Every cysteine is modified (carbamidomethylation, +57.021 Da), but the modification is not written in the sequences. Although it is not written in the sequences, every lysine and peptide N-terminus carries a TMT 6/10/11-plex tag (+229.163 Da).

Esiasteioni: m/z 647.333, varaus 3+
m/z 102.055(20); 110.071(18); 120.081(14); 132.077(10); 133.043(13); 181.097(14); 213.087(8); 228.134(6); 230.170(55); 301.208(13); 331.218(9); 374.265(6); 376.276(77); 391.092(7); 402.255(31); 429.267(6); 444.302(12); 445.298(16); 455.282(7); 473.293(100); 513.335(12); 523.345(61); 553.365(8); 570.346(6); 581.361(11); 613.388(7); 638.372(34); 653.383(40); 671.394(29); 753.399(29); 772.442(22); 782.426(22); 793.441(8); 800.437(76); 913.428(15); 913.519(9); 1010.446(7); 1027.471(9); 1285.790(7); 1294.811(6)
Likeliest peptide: ATAPTELNCDDFK, probability 0.99
Formula: C78[13C]8H136N18[15N]2O28S; Calculated mass: 1938.9763 Da; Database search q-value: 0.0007; Protein match: Serine protease inhibitor Kazal-type 5 (SPINK5, Q9NQ38); Protein positions: 89-101; Taxon: Homo sapiens; Neutral mass: 1938.977 Da; Order taken from the database: none
Annotation:
m/z 473.293: b3
m/z 376.276: y1
m/z 800.437: b6
m/z 523.345: y2
m/z 230.170: intact tag
m/z 653.383: b5-H2O
m/z 638.372: y3
m/z 402.255: b2
m/z 671.394: b5
m/z 753.399: y4
m/z 782.426: b6-H2O
m/z 772.442: a6
m/z 102.055: imm E
m/z 445.298: a3
m/z 913.428: y5
m/z 120.081: imm F
m/z 301.208: b1
m/z 133.043: imm C(cam)
m/z 1027.471: y6
m/z 913.519: b7
m/z 1010.446: y6-NH3
m/z 391.092: int CDD
m/z 455.282: b3-H2O
m/z 228.134: int LN
m/z 570.346: b4
m/z 374.265: a2

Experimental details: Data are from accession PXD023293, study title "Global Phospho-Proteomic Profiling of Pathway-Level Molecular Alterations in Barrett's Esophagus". This sample is of Homo sapiens origin. Sample details: material: esophageal biopsy; multiplexed: Barrett's esophagus, paired adjacent normal and non-Barrett's control biopsies. The proteins were cleaved with trypsin. The peptides were measured on Q Exactive HF-X. Charge deconvolution was applied to those fragments whose charge was readable.